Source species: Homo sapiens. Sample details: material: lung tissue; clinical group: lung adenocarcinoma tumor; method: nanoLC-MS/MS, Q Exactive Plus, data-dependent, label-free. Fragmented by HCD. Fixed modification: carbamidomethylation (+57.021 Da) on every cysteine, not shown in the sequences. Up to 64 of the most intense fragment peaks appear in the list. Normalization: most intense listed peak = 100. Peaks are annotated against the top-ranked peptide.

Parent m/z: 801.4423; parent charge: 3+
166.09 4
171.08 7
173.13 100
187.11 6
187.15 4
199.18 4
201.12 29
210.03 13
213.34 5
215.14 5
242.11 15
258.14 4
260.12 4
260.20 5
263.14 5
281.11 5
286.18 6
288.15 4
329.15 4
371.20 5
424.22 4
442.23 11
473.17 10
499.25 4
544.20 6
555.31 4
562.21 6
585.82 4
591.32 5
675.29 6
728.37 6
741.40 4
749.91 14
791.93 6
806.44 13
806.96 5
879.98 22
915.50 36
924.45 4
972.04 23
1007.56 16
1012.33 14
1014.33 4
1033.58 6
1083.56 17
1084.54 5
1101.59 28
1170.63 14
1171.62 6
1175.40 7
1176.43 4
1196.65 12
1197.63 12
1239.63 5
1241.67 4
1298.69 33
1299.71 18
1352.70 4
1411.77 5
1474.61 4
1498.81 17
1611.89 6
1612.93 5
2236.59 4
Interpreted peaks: 173.13 (a2), 187.15 (y3 2+), 201.12 (b2), 215.14 (internal TL), 242.11 (internal STA-H2O), 258.14 (internal SLG), 260.12 (internal STA), 260.20 (y2), 286.18 (internal TAL), 288.15 (b3), 371.20 (b4-H2O), 442.23 (b5-H2O), 555.31 (b6-H2O), 585.82 (y10 2+), 741.40 (y14-NH3 2+), 749.91 (y14 2+), 806.44 (y15 2+), 879.98 (y16 2+), 915.50 (y17 2+), 972.04 (y18 2+), 1007.56 (y19 2+), 1033.58 (y9), 1101.59 (y21 2+), 1170.63 (y10), 1241.67 (y11), 1298.69 (y12), 1411.77 (y13), 1498.81 (y14), 1611.89 (y15)
Peptide candidates: {"SISTALAFLSLGAHN[+0.9840]TTLTEILK": "secure, 99%"}
Monoisotopic mass: 2401.3104 Da
Mass error: -2.2 ppm
Share of listed intensity explained: 65%
Bonds covered: 15 of 22